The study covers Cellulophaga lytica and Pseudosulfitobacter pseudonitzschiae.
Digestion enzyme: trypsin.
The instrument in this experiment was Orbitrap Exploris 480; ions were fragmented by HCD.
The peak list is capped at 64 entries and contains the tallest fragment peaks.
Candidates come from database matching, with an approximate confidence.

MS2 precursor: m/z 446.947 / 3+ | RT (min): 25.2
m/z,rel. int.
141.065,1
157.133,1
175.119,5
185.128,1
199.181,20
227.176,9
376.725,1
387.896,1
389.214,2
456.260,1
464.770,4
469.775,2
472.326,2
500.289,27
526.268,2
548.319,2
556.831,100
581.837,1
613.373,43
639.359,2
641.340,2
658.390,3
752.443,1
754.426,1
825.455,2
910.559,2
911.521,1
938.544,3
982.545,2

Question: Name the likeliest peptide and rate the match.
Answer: {"ILIANRGEIALR": "85%", "ILIANRGEIAIR": "15%"}

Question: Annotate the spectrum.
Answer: {"y1": 175.119, "y4": 472.326, "y6": 658.390, "y8 2+": 464.770, "y9 2+": 500.289, "y10 2+": 556.831, "y11 2+": 613.373, "b2": 227.176, "y8-NH3 2+": 456.260, "y9-NH3": 982.545, "y10-NH3 2+": 548.319, "a2": 199.181, "internal-IA-CO": 157.133, "internal-IA": 185.128}
Likely also present: GTQLSVLLHGQGK (3+), giving y4 389.214, y6 639.359, y7 752.443, y9 938.544